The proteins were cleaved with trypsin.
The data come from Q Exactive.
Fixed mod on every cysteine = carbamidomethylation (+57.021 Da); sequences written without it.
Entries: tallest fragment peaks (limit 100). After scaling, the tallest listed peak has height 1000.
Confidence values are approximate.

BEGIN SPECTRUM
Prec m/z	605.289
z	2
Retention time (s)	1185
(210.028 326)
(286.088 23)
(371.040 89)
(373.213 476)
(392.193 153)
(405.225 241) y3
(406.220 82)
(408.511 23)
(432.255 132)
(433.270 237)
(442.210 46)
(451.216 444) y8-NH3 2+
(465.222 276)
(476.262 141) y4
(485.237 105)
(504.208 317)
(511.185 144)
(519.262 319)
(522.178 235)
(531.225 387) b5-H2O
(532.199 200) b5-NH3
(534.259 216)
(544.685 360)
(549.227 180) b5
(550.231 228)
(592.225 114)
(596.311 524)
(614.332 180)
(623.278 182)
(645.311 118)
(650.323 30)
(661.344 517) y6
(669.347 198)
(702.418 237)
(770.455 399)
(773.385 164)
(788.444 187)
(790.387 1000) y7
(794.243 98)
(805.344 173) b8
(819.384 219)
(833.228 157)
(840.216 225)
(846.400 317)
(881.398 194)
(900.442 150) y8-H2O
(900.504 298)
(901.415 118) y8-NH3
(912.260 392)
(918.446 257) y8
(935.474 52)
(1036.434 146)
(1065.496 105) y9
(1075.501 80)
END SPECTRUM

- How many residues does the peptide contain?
  11 residues long.

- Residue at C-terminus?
  It is arginine (R).

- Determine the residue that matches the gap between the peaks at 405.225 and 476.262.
  The residue mass of alanine (A) is 71.037, which matches the gap of 71.037.

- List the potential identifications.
  1. GSFQEGQAMVR - secure

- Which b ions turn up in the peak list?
  b5 and b8.